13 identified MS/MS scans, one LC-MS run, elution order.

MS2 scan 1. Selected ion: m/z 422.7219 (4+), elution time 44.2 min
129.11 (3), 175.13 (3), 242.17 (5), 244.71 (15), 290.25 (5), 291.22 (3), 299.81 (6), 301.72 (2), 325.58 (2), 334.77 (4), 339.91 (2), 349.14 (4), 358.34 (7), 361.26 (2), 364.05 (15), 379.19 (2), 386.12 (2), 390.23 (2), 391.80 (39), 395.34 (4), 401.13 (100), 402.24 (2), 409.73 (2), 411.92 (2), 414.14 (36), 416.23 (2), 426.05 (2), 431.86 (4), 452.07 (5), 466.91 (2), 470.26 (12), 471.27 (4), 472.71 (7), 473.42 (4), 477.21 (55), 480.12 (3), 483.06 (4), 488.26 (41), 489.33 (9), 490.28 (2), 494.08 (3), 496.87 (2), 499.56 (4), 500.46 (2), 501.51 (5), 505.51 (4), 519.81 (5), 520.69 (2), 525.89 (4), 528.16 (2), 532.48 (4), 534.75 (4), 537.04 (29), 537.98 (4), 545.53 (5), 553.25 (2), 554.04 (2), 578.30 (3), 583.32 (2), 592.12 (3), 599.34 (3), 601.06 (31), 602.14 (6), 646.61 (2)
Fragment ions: 175.13 = y1, 242.17 = b2, 244.71 = y4++, 290.25 = y2, 364.05 = y7-H2O++ or y7-NH3++, 401.13 = b10+++, 470.26 = y4-H2O, 488.26 = y4, 489.33 = y4 13C, 537.04 = b9++, 601.06 = b10++
Putative peptide: IKHWIEHGAQPTDR [0.99]
Residues whose order the peaks leave open: I1-K2, H3-A9, P11-T12

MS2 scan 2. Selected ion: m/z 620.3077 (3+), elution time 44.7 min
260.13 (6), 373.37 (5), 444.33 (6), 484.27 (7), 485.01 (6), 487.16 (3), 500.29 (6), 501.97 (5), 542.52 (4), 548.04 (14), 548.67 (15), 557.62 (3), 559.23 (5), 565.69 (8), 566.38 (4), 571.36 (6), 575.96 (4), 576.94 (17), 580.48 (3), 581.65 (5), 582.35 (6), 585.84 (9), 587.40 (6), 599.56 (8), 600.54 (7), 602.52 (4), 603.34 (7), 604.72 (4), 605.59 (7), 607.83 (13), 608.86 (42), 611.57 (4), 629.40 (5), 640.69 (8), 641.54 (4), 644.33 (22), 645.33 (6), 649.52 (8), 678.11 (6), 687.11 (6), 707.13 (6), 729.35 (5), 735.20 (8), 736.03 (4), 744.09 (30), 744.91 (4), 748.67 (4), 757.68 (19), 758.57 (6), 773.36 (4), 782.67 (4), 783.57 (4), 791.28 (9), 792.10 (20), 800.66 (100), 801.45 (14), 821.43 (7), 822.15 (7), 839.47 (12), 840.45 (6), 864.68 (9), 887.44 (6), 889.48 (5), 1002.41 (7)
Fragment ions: 260.13 = b2, 373.37 = b3, 444.33 = y8++, 500.29 = y4, 576.94 = y15+++, 587.40 = y5, 599.56 = b10-H2O++, 644.33 = y6, 645.33 = y6 13C, 729.35 = b6, 744.09 = y13++, 773.36 = y7, 800.66 = y14++, 839.47 = b7-H2O, 864.68 = y15++, 887.44 = y8, 1002.41 = y9
Putative peptide: MKLNEIKDNEGSTHSR [0.99]
Residues whose order the peaks leave open: N4-I6, T13-R16

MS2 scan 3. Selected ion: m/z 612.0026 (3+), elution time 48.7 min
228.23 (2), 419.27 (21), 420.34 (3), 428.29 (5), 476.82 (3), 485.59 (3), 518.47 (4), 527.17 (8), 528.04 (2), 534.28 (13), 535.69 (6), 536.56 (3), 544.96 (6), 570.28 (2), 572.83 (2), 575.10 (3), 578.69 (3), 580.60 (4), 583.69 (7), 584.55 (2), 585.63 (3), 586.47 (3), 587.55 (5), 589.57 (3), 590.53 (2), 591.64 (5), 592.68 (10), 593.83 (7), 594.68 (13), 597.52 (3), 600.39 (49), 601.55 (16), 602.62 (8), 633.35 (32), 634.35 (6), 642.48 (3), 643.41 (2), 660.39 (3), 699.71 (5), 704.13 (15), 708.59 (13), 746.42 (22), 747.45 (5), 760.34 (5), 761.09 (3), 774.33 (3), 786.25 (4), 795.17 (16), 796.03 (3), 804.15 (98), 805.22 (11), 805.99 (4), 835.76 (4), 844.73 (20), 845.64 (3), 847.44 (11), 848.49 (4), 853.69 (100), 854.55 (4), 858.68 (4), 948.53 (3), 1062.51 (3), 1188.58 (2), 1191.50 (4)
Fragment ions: 228.23 = b2, 419.27 = y5, 420.34 = y5 13C, 428.29 = b4, 534.28 = y6, 544.96 = b10++, 592.68 = b11-H2O++ or b11-NH3++, 633.35 = y7, 634.35 = y7 13C, 660.39 = y13++, 704.13 = y14++, 708.59 = b13++, 746.42 = y8, 747.45 = y8 13C, 760.34 = y15++, 795.17 = y16-H2O++, 804.15 = y16++, 844.73 = b17++ or y17-H2O++, 847.44 = y9, 848.49 = y9 13C, 853.69 = y17++, 948.53 = y10, 1062.51 = y11
Putative peptide: KVSISKENTTIVDGSGAK [0.99]
Residues whose order the peaks leave open: K6-E7, G14-K18

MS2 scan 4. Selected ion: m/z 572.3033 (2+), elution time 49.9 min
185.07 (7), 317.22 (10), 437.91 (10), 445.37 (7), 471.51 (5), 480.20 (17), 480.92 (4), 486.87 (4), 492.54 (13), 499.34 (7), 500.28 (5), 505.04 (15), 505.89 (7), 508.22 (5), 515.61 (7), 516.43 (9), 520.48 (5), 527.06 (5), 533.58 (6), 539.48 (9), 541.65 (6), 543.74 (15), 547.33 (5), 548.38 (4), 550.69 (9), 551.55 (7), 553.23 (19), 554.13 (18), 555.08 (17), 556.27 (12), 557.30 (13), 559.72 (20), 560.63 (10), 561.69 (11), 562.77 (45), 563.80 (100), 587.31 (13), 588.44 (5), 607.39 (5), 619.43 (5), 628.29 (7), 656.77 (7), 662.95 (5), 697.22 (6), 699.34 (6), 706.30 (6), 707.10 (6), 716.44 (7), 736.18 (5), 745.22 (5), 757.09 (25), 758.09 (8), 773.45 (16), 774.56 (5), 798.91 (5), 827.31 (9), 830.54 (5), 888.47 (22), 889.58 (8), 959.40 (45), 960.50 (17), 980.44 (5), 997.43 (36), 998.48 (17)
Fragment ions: 185.07 = b2, 317.22 = y3, 445.37 = y4, 480.20 = y10++, 499.34 = y5-NH3, 516.43 = y5, 557.30 = b6, 587.31 = y6, 588.44 = y6 13C, 628.29 = b7, 716.44 = y7, 773.45 = y8, 774.56 = y8 13C, 827.31 = b9, 888.47 = y9, 889.58 = y9 13C, 959.40 = y10, 960.50 = y10 13C, 980.44 = b11-NH3, 997.43 = b11, 998.48 = b11 13C
Putative peptide: AIADGEAAQGIK [0.99]
Residues whose order the peaks leave open: A1-I2, G10-I11

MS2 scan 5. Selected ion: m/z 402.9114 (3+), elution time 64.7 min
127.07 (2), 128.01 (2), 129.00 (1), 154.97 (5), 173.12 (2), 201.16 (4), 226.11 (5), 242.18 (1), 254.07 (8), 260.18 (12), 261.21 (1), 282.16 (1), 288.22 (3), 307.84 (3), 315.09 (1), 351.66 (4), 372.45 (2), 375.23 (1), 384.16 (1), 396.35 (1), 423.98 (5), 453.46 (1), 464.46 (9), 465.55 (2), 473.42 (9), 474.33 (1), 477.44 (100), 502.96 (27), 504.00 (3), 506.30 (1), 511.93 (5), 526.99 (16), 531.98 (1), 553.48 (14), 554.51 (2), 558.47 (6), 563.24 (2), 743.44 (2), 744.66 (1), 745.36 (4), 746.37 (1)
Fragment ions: 154.97 = b2, 226.11 = a3, 254.07 = b3, 351.66 = y9+++, 464.46 = b5, 465.55 = b5 13C, 477.44 = y8++, 526.99 = y9++, 743.44 = y6
Putative peptide: GPVPLPTRIEK [0.90]
Residues whose order the peaks leave open: G1-P2, P4-L5, P6-K11

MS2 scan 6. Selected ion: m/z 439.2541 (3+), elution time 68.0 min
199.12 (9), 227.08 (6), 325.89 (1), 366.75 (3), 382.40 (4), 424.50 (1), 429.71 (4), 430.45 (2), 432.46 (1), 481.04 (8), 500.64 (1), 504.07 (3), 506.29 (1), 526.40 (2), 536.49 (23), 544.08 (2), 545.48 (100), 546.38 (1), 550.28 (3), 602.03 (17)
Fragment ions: 199.12 = a2, 227.08 = b2, 366.75 = y6++, 481.04 = y8++, 536.49 = y9-H2O++, 545.48 = y9++, 602.03 = y10++
Putative peptide: IIEIDLNKTEK [0.99]
Residues whose order the peaks leave open: I4-D5, L6-K11

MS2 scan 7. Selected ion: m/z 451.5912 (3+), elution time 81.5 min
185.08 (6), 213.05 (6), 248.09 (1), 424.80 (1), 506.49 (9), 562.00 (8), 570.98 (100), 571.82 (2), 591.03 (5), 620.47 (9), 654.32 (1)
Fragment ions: 185.08 = a2, 506.49 = y8++, 562.00 = y9-H2O++, 570.98 = y9++, 620.47 = y10++
Putative peptide: LVEYLVGEFKR [0.90]
Residues whose order the peaks leave open: Y4-R11

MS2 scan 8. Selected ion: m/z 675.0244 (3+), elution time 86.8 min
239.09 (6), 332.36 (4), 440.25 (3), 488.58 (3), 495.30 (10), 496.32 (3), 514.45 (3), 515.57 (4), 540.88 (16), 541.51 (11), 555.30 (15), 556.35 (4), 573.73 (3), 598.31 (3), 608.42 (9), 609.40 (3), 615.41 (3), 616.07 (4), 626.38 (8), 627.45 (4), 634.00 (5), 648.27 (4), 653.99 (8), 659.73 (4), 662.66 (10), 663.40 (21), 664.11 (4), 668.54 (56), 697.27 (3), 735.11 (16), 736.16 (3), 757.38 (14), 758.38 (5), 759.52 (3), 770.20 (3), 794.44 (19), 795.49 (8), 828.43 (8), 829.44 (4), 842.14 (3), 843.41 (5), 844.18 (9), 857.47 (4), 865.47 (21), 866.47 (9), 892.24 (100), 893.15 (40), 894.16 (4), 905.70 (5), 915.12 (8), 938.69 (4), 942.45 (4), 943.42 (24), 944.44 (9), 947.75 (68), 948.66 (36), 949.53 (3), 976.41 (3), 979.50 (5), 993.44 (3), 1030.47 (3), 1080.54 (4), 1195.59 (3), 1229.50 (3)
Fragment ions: 332.36 = y3, 440.25 = b4, 495.30 = y4, 496.32 = y4 13C, 540.88 = y9++, 555.30 = b5, 556.35 = b5 13C, 608.42 = y5, 615.41 = b12++, 626.38 = b6, 627.45 = b6 13C, 634.00 = y11++, 735.11 = y13++, 757.38 = b7, 758.38 = b7 13C, 794.44 = y6, 795.49 = y6 13C, 828.43 = b8, 829.44 = b8 13C, 865.47 = y7, 866.47 = y7 13C, 943.42 = b9, 944.44 = b9 13C, 993.44 = y8, 1030.47 = b10, 1080.54 = y9, 1195.59 = y10, 1229.50 = b12
Putative peptide: GRLIDAMADSQAWLYGKK [0.90]
Residues whose order the peaks leave open: G1-I4, G16-K18

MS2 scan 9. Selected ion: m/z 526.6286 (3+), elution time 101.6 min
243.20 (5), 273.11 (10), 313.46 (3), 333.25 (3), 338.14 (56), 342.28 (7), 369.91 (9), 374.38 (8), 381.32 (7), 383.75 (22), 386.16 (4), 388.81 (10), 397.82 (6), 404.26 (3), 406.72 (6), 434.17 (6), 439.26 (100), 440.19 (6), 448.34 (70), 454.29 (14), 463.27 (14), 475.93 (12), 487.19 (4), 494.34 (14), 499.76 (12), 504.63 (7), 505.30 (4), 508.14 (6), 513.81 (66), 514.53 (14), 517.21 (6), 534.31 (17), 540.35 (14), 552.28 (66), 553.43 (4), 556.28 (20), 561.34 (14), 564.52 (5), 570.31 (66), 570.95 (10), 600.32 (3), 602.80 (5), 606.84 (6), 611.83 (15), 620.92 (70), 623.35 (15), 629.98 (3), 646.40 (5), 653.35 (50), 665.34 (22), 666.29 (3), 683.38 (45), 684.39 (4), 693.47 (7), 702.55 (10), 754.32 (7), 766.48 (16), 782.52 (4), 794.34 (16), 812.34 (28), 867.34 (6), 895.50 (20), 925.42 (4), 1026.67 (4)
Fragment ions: 273.11 = b3, 338.14 = y2, 342.28 = y5++, 383.75 = b8++, 406.72 = y6++, 439.26 = y3, 440.19 = y3 13C, 448.34 = b9++, 454.29 = y7-H2O++, 463.27 = y7++, 513.81 = b10++, 534.31 = y4-H2O, 540.35 = b6, 552.28 = y4, 553.43 = y4 13C, 561.34 = b11-H2O++, 570.31 = b11++, 611.83 = b12-H2O++, 620.92 = b12++, 653.35 = b7 or y11++, 665.34 = y5-H2O, 683.38 = y5, 684.39 = y5 13C, 702.55 = b13++, 766.48 = b8, 794.34 = y6-H2O, 812.34 = y6, 895.50 = b9, 925.42 = y7, 1026.67 = b10
Putative peptide: SGKGPIILEMLTYR [0.99]
Residues whose order the peaks leave open: S1-K3, G4-I6

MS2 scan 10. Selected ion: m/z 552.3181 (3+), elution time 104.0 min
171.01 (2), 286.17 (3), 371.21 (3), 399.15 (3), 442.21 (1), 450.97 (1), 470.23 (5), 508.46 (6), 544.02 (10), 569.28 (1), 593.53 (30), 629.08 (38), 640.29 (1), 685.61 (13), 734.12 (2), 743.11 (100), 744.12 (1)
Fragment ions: 171.01 = b2, 286.17 = b3, 371.21 = a4, 399.15 = b4, 470.23 = b5, 508.46 = y9++, 544.02 = y10++, 569.28 = b6, 593.53 = y11++, 629.08 = y12++, 640.29 = b7, 685.61 = y13++, 743.11 = y14++
Putative peptide: GIDLAVADVVKDLQAK [0.90]
Residues whose order the peaks leave open: G1-I2, D8-K16

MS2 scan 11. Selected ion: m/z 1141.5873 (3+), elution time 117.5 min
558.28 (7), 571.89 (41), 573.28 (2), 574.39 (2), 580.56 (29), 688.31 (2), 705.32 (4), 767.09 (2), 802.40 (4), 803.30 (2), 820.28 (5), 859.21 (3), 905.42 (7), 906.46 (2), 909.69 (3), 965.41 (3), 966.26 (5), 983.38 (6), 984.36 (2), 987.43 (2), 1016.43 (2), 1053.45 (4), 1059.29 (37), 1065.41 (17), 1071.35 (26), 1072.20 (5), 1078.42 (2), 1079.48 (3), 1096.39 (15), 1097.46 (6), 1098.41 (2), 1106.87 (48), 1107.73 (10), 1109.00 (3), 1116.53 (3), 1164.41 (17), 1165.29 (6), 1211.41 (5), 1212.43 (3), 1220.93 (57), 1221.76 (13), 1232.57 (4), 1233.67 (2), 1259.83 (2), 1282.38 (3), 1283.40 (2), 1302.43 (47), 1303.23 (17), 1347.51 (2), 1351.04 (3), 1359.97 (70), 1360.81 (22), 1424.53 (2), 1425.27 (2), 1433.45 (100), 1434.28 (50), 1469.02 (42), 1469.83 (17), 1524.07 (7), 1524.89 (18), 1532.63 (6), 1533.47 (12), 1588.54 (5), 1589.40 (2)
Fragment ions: 558.28 = b5, 705.32 = b6, 767.09 = y14++, 820.28 = b7, 859.21 = y16++, 905.42 = y8, 906.46 = y8 13C, 909.69 = y17++, 983.38 = b8, 984.36 = b8 13C, 1071.35 = y20++, 1078.42 = b9-H2O, 1079.48 = b9-NH3, 1096.39 = b9, 1097.46 = b9 13C, 1106.87 = y21++, 1116.53 = y10-NH3, 1164.41 = y22++, 1211.41 = b10, 1212.43 = b10 13C, 1220.93 = y23++, 1232.57 = y11, 1233.67 = y11 13C, 1282.38 = b11, 1283.40 = b11 13C, 1302.43 = y24++, 1347.51 = y12, 1359.97 = y25++, 1433.45 = y26++, 1469.02 = y27++
Putative peptide: VMQQAFDYLDAPILTIAGKDVPMPYAANLEK [0.99]
Residues whose order the peaks leave open: V1-Q4, P12-L14, I16-A17, G18-K19, V21-M23, P24-K31

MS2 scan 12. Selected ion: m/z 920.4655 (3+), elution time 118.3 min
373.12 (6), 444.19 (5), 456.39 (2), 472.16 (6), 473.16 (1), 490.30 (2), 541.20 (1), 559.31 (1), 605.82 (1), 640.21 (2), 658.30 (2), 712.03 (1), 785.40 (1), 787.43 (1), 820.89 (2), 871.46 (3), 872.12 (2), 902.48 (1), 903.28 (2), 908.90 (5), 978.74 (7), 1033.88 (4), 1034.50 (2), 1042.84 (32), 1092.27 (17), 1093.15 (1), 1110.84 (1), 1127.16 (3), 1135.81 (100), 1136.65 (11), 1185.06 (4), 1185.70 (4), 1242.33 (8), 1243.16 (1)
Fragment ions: 373.12 = b3-H2O, 472.16 = b4-H2O, 473.16 = b4-H2O 13C, 871.46 = y17++, 1042.84 = y20++, 1092.27 = y21++, 1135.81 = y22++, 1185.06 = y23++, 1242.33 = y24++
Putative peptide: EFNVSVQDVTAFVLGGHGDTMVPLAR [0.99]
Residues whose order the peaks leave open: E1-F2, Q7-V9, T10-R26

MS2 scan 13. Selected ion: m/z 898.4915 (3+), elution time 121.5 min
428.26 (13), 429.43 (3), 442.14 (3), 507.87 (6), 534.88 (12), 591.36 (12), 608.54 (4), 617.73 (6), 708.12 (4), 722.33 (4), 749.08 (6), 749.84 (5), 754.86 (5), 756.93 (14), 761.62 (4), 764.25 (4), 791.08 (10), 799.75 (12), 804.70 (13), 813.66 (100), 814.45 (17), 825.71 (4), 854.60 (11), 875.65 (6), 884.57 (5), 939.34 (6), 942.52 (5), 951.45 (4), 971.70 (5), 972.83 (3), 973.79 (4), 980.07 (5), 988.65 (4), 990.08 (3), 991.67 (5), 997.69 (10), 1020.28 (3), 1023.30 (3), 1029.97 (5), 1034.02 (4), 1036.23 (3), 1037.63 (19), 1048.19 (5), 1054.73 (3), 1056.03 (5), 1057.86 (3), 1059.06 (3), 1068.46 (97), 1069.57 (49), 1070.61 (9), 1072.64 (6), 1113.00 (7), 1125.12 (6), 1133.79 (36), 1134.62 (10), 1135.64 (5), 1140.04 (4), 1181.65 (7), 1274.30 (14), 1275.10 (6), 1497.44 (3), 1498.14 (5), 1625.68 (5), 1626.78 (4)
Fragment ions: 428.26 = y4, 429.43 = y4 13C, 534.88 = y10++, 591.36 = y11++, 756.93 = b14++, 804.70 = b15-H2O++, 813.66 = b15++, 854.60 = y24-H2O+++, 884.57 = y8, 971.70 = y9, 972.83 = y9 13C, 1068.46 = y10, 1069.57 = y10 13C, 1133.79 = b21++, 1181.65 = y11, 1274.30 = b24++, 1625.68 = b15, 1626.78 = b15 13C
Putative peptide: NKGVQPLLDAVVDYLPSPMDIPAIK [0.90]
Residues whose order the peaks leave open: N1-Y14, P18-I21, P22-I24

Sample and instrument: Enzyme used for proteolysis: trypsin. Recorded with CID fragmentation (instrument: LTQ Orbitrap). The fragment scans are low resolution (about ±0.5 m/z).